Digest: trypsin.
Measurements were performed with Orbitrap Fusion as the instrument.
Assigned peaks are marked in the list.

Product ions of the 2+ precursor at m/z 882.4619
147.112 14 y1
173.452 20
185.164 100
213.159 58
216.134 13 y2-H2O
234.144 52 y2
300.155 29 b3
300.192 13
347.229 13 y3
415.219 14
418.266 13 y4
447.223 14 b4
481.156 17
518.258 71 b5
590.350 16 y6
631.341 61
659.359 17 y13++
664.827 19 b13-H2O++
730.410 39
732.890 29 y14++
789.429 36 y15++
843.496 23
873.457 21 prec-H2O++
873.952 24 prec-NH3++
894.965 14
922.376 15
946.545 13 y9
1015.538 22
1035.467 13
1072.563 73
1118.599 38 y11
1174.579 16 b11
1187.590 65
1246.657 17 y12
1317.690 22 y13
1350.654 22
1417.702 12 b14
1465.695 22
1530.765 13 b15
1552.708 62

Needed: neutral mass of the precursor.
Using (m/z − 1.00728) × 2, the mass is 1762.909 Da.

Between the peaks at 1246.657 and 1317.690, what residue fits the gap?
The gap amounts to 71.033; the matching residue is alanine (A) at residue mass 71.037.

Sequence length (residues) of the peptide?
17 residues in total.

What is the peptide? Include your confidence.
ADIFAQGDKIDATAISK
How sure: high, 99%
Probable second peptide in the scan: IVSDYDGGDIVLNQEK, 2+, precursor 882.94. Ions: b2 213.159, b3 300.192, b4 415.219, y5 631.341, y6 730.410, y7 843.496, b9 922.376, y9 1015.538, b10 1035.467, y10 1072.563, y11 1187.590, y12 1350.654, y14 1552.708